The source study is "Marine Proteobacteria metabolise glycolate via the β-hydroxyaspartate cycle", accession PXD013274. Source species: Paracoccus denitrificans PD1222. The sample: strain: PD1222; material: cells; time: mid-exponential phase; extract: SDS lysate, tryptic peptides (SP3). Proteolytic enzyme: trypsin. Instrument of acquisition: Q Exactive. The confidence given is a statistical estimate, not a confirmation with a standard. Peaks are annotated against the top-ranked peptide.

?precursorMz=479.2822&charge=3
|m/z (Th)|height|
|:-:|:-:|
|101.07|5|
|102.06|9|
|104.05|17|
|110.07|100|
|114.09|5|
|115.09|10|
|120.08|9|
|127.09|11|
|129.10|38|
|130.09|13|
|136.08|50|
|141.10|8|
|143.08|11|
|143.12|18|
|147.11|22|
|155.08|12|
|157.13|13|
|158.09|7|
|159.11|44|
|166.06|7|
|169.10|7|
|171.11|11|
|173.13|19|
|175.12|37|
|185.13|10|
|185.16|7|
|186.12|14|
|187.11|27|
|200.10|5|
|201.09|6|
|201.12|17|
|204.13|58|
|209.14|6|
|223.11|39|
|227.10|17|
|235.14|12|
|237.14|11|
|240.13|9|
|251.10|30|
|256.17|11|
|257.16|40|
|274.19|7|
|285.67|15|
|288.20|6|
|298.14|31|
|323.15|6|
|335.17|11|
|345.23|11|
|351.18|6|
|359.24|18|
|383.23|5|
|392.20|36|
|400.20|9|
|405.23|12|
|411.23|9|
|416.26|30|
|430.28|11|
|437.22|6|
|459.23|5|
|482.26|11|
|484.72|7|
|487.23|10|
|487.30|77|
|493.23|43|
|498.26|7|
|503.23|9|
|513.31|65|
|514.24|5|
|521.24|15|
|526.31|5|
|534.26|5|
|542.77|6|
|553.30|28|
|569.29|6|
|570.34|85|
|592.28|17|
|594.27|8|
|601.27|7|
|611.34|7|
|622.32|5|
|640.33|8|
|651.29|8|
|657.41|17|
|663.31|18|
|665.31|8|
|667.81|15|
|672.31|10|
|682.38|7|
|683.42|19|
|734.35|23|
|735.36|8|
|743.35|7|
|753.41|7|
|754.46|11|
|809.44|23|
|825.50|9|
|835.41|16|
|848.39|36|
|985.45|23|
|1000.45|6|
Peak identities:
175.12 y1 +R
274.19 y2 +V
345.23 y3 +A
416.26 y4 +A
513.31 y5 +P
257.16 y5^2
570.34 y6 +G
285.67 y6^2
683.42 y7 +I
754.46 y8 +A
825.50 y9 +A
201.12 b2 +LS
498.26 b5 +PEA
611.34 b6 +L
682.38 b7 +A
753.41 b8 +A
158.09 y1-17
173.13 a2
240.13 int. PAA
256.17 int. ALA
298.14 int. PEA
411.23 int. PEAL
482.26 int. PEALA
553.30 int. PEALAA
102.06 Imm-E
Hits: {"LSPEALAAIGPAAVR": 0.99}
Modifications: none | Theoretical neutral mass: 1434.8195 Da | Precursor error: +3.7 ppm | Explained intensity: 29% | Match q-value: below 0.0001 | Organism: Paracoccus denitrificans